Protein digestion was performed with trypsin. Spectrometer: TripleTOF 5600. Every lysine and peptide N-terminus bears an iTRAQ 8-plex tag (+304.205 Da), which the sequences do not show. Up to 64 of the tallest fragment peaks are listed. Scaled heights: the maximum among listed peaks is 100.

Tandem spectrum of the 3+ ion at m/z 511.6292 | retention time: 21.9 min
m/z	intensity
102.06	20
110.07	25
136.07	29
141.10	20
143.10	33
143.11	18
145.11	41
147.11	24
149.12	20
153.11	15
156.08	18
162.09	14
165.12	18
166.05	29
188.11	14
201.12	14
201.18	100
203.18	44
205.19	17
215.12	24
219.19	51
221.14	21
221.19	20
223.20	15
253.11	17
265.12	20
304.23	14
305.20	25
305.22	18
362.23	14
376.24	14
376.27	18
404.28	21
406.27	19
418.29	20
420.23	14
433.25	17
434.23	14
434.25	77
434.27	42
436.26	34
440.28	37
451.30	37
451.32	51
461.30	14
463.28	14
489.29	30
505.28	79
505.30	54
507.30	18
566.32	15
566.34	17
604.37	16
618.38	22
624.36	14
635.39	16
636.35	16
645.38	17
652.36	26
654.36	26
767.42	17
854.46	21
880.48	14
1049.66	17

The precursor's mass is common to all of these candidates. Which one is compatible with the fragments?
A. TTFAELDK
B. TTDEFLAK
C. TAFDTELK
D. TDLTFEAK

Option A. Number of matched b and y ions: 6 for A, 3 for B, 3 for C and 2 for D.

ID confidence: 99%
Ions assigned: 102.06: E immonium, 305.22: tag ion, 406.27: b1, 451.32: y1, 489.29: b2-H2O, 505.28: y6-NH3++, 507.30: b2, 566.34: y2, 636.35: b3-H2O, 654.36: b3, 854.46: b5